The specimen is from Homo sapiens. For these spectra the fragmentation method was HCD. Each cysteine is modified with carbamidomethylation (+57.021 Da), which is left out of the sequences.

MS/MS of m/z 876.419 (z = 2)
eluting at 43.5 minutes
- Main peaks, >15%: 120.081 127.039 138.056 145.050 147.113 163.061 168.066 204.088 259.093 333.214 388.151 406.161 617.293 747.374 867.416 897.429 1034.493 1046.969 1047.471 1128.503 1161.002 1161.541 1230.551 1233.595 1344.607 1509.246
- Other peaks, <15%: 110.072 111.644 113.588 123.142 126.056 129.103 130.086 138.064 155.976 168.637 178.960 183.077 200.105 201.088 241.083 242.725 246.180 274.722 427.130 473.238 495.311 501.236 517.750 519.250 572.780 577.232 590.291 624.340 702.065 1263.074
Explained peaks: 147.113 (y1), 246.180 (y2), 333.214 (y3), 624.340 (y5), 897.429 (y8), 1034.493 (y9), 517.750 (y9++), 1233.595 (y11), 617.293 (y11++), 747.374 (y13++), 259.093 (b2), 406.161 (b3), 519.250 (b4), 590.291 (b5), 1128.503 (b10), 129.103 (y1-H2O), 130.086 (y1-NH3), 572.780 (y10-H2O++), 241.083 (b2-H2O), 388.151 (b3-H2O), 501.236 (b4-H2O), 867.416 (precursor-H2O++), 200.105 (int(AQ)), 110.072 (immonium H), 120.081 (immonium F)
Peptide matches:
1. EEFLAQHGSEYQSVK | 0.99
Modified residues: none
Molecular formula: C77H114N20O27
Theoretical neutral mass: 1750.8162 Da
Backbone bonds with an ion: 10 of 14
Protein match: Procollagen-lysine,2-oxoglutarate 5-dioxygenase 1 (PLOD1, Q02809)
Protein positions: 334-348
Precursor neutral mass: 1750.823 Da
Order not fixed by the main ion series: G8-E10, Y11-Q12